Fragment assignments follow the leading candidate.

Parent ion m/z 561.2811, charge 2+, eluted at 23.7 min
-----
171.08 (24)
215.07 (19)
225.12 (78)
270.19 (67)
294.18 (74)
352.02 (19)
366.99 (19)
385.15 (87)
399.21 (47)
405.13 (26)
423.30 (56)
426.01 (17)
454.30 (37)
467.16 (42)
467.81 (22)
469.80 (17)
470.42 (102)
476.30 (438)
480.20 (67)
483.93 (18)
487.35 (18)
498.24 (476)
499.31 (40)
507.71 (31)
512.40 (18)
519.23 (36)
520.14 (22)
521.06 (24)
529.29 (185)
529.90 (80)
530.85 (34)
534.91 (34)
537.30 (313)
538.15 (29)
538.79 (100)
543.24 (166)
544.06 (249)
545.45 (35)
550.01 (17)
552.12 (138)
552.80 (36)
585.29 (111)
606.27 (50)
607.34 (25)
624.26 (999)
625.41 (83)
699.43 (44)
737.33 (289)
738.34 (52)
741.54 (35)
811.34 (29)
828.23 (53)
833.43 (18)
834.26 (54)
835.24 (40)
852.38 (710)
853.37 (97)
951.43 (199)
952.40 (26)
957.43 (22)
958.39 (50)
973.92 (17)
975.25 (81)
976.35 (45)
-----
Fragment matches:
- 171.08: b_2
- 270.19: b_3
- 294.18: y_2
- 385.15: b_4
- 405.13: y_3-18
- 423.30: y_3
- 476.30: y_8(2+)
- 480.20: b_5-18
- 498.24: b_5
- 499.31: b_5 iso1
- 519.23: y_4-18
- 537.30: y_4
- 538.15: y_4 iso1
- 552.12: precursor-18(2+)
- 585.29: b_6
- 606.27: y_5-18
- 607.34: y_5-18 iso1
- 624.26: y_5
- 625.41: y_5 iso1
- 699.43: b_7
- 737.33: y_6
- 738.34: y_6 iso1
- 811.34: b_8-17
- 834.26: y_7-18
- 852.38: y_7
- 853.37: y_7 iso1
- 951.43: y_8
- 952.40: y_8 iso1
- 957.43: b_9-18
- 958.39: b_9-17
Assignment: GLVDISNEM(ox)K
Conf.: 99%
Runners-up: -
Calculated monoisotopic mass: 1120.5434 Da; Intensity explained: 73%; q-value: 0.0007; Source protein: Dihydrolipoamide acetyltransferase component of pyruvate dehydrogenase complex (Tb10.6k15.3080, Q38AK7); Residues: 331-340; Taxon: Trypanosoma brucei; Neutral mass: 1120.548 Da; Order taken from the database: G1-L2, M9-K10

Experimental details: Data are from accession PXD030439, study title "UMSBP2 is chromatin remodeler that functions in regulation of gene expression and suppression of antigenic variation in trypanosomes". The biological source of the sample is Trypanosoma brucei. Experimental condition: material: cell lysate; treatment: affinity pull-down with TbUMSBP2 bait; extract: high-salt eluate, SDS-PAGE gel band, tryptic digest. The protease used was trypsin. The mass spectrometer used was LTQ Orbitrap, with CID as the fragmentation method. Fragments were measured at unit resolution, so match them within 0.5 m/z.